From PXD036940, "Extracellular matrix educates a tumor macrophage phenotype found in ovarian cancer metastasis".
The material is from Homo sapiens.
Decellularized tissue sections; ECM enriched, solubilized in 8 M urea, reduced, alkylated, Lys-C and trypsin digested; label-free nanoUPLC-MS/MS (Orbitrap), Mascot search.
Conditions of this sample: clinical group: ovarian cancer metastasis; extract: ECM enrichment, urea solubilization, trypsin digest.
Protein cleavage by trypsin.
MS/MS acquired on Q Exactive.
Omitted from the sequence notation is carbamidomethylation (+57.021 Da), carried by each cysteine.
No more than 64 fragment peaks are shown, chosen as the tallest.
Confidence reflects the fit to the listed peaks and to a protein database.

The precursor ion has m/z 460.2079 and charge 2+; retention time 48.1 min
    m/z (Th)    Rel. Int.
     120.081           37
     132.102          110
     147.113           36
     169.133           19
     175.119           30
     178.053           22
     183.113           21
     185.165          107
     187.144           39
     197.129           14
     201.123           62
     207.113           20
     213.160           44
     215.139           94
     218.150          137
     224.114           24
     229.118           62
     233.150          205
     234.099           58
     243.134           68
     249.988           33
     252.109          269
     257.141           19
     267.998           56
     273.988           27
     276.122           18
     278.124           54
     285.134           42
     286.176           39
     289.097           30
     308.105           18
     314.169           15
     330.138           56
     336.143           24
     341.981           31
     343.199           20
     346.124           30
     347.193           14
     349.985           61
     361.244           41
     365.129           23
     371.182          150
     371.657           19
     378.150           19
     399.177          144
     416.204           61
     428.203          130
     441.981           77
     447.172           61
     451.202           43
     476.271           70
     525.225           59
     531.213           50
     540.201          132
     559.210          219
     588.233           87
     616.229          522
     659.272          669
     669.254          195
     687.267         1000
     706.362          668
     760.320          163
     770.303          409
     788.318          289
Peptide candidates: {"GGHFCGATL": "99%"}
Molecular formula: C39H58N12O12S; Calculated mass: 918.4018 Da; Precursor mass error: -0.6 ppm; Intensity explained: 67%; Bonds covered: 6 of 8; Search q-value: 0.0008; Source protein: Neutrophil elastase (ELANE, P08246); Position in protein: 51-59; Stretches of unproven order: G1-H3
Explained peaks: 120.08 F immonium, 132.10 y1, 215.14 y2-H2O, 224.11 a3, 233.15 y2, 234.10 b3-H2O, 252.11 b3, 257.14 int HF-CO, 285.13 int HF, 286.18 y3-H2O, 289.10 int CGA, 308.11 int FC, 343.20 y4-H2O, 365.13 int FCG, 371.18 a4, 399.18 b4, 451.20 precursor-H2O(2+), 531.21 a5, 559.21 b5, 588.23 a6, 616.23 b6, 659.27 a7, 669.25 b7-H2O, 687.27 b7, 760.32 a8, 770.30 b8-H2O, 788.32 b8